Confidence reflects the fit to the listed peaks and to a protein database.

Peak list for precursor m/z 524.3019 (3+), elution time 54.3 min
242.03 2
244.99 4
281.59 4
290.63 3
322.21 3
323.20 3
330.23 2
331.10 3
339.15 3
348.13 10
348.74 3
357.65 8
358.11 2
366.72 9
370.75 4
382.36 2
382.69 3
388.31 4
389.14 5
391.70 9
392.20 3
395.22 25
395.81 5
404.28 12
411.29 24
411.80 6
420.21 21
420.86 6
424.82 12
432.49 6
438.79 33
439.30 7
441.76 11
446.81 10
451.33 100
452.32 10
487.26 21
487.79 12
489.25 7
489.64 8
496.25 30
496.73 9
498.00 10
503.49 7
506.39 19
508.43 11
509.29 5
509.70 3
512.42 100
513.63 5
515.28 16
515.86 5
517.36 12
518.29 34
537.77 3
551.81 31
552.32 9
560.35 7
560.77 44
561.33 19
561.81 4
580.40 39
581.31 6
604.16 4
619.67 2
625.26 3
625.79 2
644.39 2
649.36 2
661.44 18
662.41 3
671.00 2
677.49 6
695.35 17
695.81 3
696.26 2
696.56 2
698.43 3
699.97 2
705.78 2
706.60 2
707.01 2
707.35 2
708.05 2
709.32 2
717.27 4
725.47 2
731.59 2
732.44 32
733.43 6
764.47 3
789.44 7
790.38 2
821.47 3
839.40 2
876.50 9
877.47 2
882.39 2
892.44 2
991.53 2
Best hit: [+304.2071]-VIGSAGSDEK[+304.2071] (prob. 99%)
Mods: a TMTpro tag on the N-terminus and a TMTpro tag on K10
Formula: C55[13C]14H117N13[15N]4O23
Calculated monoisotopic mass: 1569.8859 Da
Share of listed intensity explained: 57%
Bonds covered: 8 of 9
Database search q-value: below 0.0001
Measured neutral mass: 1569.884 Da
Ion assignments: 348.13 (y3++) | 366.72 (b5++) | 391.70 (y4++) | 395.22 (b6++) | 404.28 (b1) | 411.29 (y5-H2O++) | 420.21 (y5++) | 438.79 (b7++) | 446.81 (y6-H2O++) | 451.33 (y1) | 452.32 (y1 isotope) | 487.26 (b8-H2O++) | 496.25 (b8++) | 517.36 (b2) | 518.29 (p-H2O+++) | 551.81 (b9-H2O++) | 560.77 (b9++) | 580.40 (y2) | 581.31 (y2 isotope) | 661.44 (b4) | 662.41 (b4 isotope) | 695.35 (y3) | 732.44 (b5) | 733.43 (b5 isotope) | 789.44 (b6) | 790.38 (b6 isotope) | 839.40 (y5) | 876.50 (b7) | 877.47 (b7 isotope) | 991.53 (b8)

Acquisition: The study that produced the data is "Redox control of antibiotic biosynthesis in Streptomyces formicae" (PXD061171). This sample is of Streptomyces formicae origin. The sample: material: whole-cell biomass; medium: SFM agar; time: 5 days growth. The digestion used trypsin. Which instrument and fragmentation? Orbitrap Eclipse and CID. Fragments were measured at unit resolution, so match them within 0.5 m/z.